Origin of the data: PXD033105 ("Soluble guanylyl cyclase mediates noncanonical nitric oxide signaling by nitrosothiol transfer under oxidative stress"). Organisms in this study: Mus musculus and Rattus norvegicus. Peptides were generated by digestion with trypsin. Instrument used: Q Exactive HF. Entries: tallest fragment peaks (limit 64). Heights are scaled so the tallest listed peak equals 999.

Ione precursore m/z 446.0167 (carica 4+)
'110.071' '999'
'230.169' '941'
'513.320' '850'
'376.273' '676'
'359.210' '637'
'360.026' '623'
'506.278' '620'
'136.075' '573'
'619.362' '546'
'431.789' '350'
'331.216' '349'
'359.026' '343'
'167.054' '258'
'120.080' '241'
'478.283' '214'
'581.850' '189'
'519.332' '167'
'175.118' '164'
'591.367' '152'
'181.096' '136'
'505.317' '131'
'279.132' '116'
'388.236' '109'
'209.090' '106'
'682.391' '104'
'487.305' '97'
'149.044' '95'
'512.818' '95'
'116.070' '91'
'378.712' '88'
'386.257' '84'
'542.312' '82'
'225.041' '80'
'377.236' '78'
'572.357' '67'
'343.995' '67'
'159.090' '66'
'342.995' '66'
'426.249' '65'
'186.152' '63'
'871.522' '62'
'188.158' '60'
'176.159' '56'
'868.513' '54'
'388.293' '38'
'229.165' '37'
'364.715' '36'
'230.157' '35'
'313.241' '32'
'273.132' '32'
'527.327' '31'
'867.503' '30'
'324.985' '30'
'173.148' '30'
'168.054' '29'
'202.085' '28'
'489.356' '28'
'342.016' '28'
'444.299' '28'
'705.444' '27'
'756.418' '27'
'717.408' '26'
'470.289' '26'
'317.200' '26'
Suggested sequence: [TMT6plex]-EFLHYK[TMT6plex]EK[TMT6plex] 99%
Molecular formula: C76[13C]12H136N15[15N]3O20; Monoisotopic mass: 1780.0492 Da; Cleavages seen: 7 of 7; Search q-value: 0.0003; Order not shown by the fragments: none
Ions assigned:
110.07	immonium H
230.17	cleaved tag
513.32	y4²⁺
376.27	y1
359.21	b1
506.28	b2
136.08	immonium Y
619.36	b3
431.79	y3²⁺
331.22	a1
120.08	immonium F
478.28	a2
581.85	y5²⁺
591.37	a3
505.32	y2
388.24	y5³⁺
487.31	y2-H2O
378.71	b4²⁺
426.25	b6³⁺
756.42	b4